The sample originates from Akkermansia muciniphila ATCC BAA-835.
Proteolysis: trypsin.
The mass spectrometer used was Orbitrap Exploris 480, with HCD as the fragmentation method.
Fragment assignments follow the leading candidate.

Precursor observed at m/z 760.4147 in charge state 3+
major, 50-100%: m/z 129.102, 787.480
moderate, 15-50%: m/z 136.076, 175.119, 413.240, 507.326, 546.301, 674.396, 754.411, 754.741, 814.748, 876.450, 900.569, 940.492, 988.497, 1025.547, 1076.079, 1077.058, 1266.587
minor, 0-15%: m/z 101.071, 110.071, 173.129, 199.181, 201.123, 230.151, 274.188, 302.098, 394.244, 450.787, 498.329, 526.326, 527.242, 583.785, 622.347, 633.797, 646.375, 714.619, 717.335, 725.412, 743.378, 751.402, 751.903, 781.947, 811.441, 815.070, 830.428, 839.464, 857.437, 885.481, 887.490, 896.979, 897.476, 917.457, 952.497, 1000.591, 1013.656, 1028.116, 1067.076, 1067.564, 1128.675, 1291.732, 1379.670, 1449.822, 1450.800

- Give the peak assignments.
  y1: 175.12
y4: 546.30
y5: 674.40
y6: 787.48
y6^2+: 394.24
y7: 900.57
y7^2+: 450.79
y8: 1013.66
y8^2+: 507.33
y9: 1128.68
y10: 1291.73
y10^2+: 646.38
y12: 1449.82
y12^2+: 725.41
y13^2+: 781.95
y14^2+: 839.46
y15^2+: 896.98
y16^2+: 940.49
y18^2+: 1025.55
y19^2+: 1076.08
b2: 230.15
b7: 717.34
b8: 830.43
b9: 917.46
b10: 988.50
b12: 1266.59
b12^2+: 633.80
b13: 1379.67
y8-H2O^2+: 498.33
y19-H2O^2+: 1067.08
y19-NH3^2+: 1067.56
parent-H2O^3+: 754.41
parent-NH3^3+: 754.74
internal LS-CO: 173.13
internal LS: 201.12
Imm-Y: 136.08
y15^2+ 13C: 897.48

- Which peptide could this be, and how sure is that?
  KTGLSDDISAYDLILKNKER
Chance of being right: 99%

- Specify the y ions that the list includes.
  y1, y4, y5, y6, y7, y8, y9, y10, y12, y13, y14, y15, y16, y18 and y19.

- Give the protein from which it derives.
  Type III restriction protein res subunit (Amuc_1522, B2ULF6), residues 494 to 513.

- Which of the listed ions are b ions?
  b2, b7, b8, b9, b10, b12 and b13.

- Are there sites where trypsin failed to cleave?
  n = 3; after K1, K16 and K18.